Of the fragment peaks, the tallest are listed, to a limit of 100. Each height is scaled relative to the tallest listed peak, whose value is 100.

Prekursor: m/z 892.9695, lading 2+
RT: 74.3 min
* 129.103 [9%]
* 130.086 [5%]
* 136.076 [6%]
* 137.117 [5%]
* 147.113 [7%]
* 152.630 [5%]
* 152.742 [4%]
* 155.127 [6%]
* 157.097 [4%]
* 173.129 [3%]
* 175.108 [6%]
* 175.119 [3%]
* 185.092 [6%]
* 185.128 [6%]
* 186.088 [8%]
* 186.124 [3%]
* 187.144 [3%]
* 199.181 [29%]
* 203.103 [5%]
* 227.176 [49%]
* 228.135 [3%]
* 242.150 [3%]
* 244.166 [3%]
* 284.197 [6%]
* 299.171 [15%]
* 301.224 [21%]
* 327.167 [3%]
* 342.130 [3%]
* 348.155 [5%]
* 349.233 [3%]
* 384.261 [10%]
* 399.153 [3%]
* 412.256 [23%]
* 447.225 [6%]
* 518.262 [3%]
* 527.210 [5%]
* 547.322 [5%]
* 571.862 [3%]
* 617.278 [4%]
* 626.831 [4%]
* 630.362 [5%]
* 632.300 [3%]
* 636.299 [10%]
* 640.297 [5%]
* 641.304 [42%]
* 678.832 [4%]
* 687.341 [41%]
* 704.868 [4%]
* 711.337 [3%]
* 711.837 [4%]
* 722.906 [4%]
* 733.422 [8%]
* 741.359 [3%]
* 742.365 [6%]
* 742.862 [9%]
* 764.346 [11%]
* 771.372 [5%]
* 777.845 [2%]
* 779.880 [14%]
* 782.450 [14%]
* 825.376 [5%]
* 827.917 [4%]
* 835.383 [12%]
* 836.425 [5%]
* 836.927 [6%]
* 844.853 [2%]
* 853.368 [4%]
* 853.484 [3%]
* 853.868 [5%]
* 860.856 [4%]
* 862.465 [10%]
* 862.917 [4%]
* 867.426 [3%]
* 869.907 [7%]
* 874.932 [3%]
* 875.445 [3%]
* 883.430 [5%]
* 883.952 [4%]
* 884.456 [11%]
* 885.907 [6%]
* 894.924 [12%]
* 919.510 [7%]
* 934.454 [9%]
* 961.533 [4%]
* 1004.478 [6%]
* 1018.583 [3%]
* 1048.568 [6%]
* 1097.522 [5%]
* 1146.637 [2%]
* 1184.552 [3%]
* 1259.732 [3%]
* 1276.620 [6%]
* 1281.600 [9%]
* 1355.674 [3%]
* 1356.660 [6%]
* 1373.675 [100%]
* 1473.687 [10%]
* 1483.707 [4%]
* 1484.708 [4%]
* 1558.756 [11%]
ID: ILGQPC[Nethylmaleimide]SVESVTNGKK
Assignment confidence: high, 99%
Not ruled out: nothing close
Calculated monoisotopic mass: 1783.9138 Da | Mass error: +5.9 ppm | Share of listed intensity explained: 53% | Backbone bonds with an ion: 11 of 15 | Protein match: Inositol-3-phosphate synthase (Inos, O97477) | Protein's organism: Drosophila melanogaster | Residues the ladder does not order: S10-V11, T12-K15
Fragment annotation: 147.113 [y1], 547.322 [y5], 733.422 [y7], 862.465 [y8], 961.533 [y9], 1048.568 [y10], 1276.620 [y11], 1373.675 [y12], 687.341 [y12++], 1558.756 [y14], 779.880 [y14++], 836.425 [y15++], 227.176 [b2], 284.197 [b3], 412.256 [b4], 129.103 [y1-H2O], 130.086 [y1-NH3], 1355.674 [y12-H2O], 1356.660 [y12-NH3], 678.832 [y12-NH3++], 1484.708 [y13-NH3], 742.365 [y13-H2O++], 742.862 [y13-NH3++], 771.372 [y14-NH3++], 827.917 [y15-NH3++], 199.181 [a2], 384.261 [a4], 883.952 [p-H2O++], 884.456 [p-NH3++], 186.088 [int GQ], 186.124 [int GK], 299.171 [int LGQ], 836.927 [y15++ iso1]

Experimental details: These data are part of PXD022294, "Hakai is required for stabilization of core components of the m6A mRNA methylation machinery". The sample was prepared from Drosophila melanogaster. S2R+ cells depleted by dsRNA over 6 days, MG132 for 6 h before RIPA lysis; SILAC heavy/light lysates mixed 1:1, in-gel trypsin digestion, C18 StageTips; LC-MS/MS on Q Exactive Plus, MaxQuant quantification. Sample details: strain: S2R+; material: cells; silac mix: Hakai knockdown (heavy) vs lacZ control knockdown (light), forward. Digestion protease: trypsin. Acquisition details: instrument Q Exactive Plus, fragmentation HCD.